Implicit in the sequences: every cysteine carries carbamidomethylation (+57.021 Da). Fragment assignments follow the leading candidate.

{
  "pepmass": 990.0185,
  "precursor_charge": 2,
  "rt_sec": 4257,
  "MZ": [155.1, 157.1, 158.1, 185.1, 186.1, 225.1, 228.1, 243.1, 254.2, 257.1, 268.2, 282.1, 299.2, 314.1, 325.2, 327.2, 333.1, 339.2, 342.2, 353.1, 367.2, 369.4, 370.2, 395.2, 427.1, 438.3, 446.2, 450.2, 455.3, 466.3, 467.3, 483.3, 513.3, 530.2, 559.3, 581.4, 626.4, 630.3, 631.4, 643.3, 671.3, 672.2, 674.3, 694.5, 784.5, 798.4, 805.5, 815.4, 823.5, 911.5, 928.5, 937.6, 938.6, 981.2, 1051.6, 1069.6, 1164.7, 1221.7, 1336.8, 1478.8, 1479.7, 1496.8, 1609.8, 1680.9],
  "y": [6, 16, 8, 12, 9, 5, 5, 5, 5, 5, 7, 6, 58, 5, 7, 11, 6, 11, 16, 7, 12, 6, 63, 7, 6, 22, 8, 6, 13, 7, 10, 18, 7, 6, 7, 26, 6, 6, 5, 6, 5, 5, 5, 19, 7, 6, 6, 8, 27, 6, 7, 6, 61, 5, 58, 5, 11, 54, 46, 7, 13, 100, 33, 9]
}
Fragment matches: y1 +K(+8) (155.1); y2 +L (268.2); y3 +A (339.2); y4 +Q (467.3); y5 +N (581.4); y6 +L (694.5); y7 +E (823.5); y8 +D (938.6); y9 +I (1051.6); y10 +L (1164.7); y11 +G (1221.7); y12 +D (1336.8); y13 +C (1496.8); y14 +L (1609.8); y15 +A (1680.9); b2 +AL (185.1); b3 +N (299.2); b4 +A (370.2); b5 +L (483.3); b6 +C (643.3); b8 +DG (815.4); b9 +L (928.5); y4-NH3 (450.2); y13-H2O (1478.8); y13-NH3 (1479.7); b3-NH3 (282.1); b4-NH3 (353.1); b5-NH3 (466.3); b6-NH3 (626.4); b8-NH3 (798.4); b9-NH3 (911.5); a2 (157.1); a4 (342.2); a5 (455.3); parent-H2O++ (981.2)
Hits:
  ALNALCDGLIDELNQALK(+8), 99%
Modified residues: a heavy SILAC label on K18
Calculated monoisotopic mass: 1978.0285 Da
Precursor error: -3.0 ppm
Matched intensity: 79%
Backbone bonds with an ion: 16 of 17
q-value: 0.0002
Source protein: Enoyl-CoA hydratase, mitochondrial (ECHS1, P30084)
Residues: 57-74
Protein's organism: Homo sapiens

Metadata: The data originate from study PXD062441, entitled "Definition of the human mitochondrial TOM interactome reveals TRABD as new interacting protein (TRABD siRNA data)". Material from Homo sapiens was analysed. Sample conditions: strain: HEK293 Flp-In T-REx; material: whole cell lysate; medium: SILAC DMEM high glucose with 10% dialyzed FBS; time: 72 h after siRNA transfection; silac mix: TRABD siRNA versus non-targeting siRNA. Proteins were digested with trypsin. Fragment spectra were generated by HCD and measured on Orbitrap Ascend. Expect fragment mass errors of up to 0.5 m/z.